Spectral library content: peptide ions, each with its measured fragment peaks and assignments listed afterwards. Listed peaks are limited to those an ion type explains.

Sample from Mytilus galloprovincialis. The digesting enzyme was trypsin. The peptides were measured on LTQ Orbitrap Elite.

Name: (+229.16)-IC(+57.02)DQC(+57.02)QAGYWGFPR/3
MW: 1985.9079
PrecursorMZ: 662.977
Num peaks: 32
101.071 15 immonium Q
112.087 6 immonium R-NH3
120.081 42 immonium F
133.043 25 immonium C(cam)
136.076 51 immonium Y
158.092 8 y1-NH3
159.092 75 immonium W
175.119 25 y1
230.170 55 cleaved tag
244.093 7 int DQ
244.108 9 int WG
255.145 45 y2-NH3
272.172 20 y2
289.097 6 int QC(+57.02)
315.259 18 a1
343.254 34 b1
402.214 6 y3-NH3
464.192 6 int GYWG
476.262 29 y4
503.284 38 b2
618.312 100 b3
718.375 15 a4
746.370 61 b4
825.404 12 y6
878.404 23 a5
882.426 70 y7
906.397 11 b5
953.463 53 y8
1064.499 6 y9-NH3
1081.517 12 y9
1162.515 7 b8
1493.658 6 b10-H2O
Confidence: 99%

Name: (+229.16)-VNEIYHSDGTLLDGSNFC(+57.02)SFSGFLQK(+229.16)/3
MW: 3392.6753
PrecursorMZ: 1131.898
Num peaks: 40
110.071 32 immonium H
120.081 8 immonium F
133.043 3 immonium C(cam)
136.076 7 immonium Y
225.099 3 int HS
230.170 31 cleaved tag
273.135 3 int YH-CO
301.130 4 int YH
301.244 4 a1
329.239 6 b1
340.125 3 int HSD
376.276 27 y1
443.281 6 b2
504.335 36 y2
544.330 7 a3
572.325 41 b3
617.419 26 y3
657.415 15 a4
685.409 63 b4
764.487 11 y4
804.481 4 y5-NH3
820.476 9 a5
821.509 35 y5
848.472 100 b5
908.541 40 y6
957.537 8 a6
985.531 23 b6
1055.612 21 y7
1072.564 4 b7
1142.642 28 y8
1187.592 14 b8
1244.614 15 b9
1285.635 4 y9-NH3
1302.670 19 y9
1327.644 19 b10-H2O
1345.650 6 b10
1449.747 6 y10
1458.756 7 b11
1563.771 8 y11
1571.815 6 b12
Confidence: 99%

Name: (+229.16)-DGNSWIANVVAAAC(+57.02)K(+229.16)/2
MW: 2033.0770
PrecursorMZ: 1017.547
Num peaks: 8
230.170 100 cleaved tag
607.344 39 y3
749.417 57 y5
761.375 63 a5
789.372 100 b5
902.455 61 b6
973.485 51 b7
1087.534 78 b8
Confidence: 99%